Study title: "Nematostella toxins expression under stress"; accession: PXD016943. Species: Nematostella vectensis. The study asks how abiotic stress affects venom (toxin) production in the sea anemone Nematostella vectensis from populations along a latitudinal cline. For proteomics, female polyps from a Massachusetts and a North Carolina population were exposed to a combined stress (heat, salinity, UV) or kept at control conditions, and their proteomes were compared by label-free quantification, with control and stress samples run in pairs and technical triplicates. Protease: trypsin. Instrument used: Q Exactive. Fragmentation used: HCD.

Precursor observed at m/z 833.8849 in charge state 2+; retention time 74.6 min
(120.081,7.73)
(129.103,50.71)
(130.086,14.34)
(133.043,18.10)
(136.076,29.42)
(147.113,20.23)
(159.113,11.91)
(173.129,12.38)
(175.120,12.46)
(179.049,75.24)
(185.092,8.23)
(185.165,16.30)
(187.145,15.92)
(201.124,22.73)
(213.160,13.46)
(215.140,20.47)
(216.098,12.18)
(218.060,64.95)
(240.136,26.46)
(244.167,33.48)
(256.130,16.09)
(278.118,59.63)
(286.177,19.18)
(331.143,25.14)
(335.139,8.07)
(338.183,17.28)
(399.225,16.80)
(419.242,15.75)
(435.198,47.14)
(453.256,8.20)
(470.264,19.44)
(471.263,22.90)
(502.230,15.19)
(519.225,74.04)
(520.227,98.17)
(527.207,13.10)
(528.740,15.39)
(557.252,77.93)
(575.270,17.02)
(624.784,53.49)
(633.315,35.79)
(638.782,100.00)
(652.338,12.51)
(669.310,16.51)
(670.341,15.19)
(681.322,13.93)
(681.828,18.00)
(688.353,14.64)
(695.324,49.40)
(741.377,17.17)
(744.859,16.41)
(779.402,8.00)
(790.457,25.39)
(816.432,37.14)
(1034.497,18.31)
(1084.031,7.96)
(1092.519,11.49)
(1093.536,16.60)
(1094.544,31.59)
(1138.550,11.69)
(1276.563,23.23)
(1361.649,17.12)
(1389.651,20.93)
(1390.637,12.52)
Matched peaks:
179.049  y(1)
278.118  y(2)
435.198  b(3)
669.310  b(5)
528.740  b(8)++
557.252  b(9)++
1276.563  b(10)
638.782  b(10)++
1389.651  b(11)
695.324  b(11)++
744.859  b(12)++
520.227  b(8)-NH3++
1361.649  a(11)
331.143  int. C(+57.02)LG
133.043  immonium C(cam)
136.076  immonium Y
Plausible peptides:
#1 YRDPHNC(+57.02)LGYIVC(+57.02) (confidence 99%)
PTMs: carbamidomethylation on C7 and carbamidomethylation on C13; Error: +9.6 ppm; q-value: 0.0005; Specificity: one end was not made by the enzyme; Stretches of unproven order: Y1-D3, P4-H5, N6-L8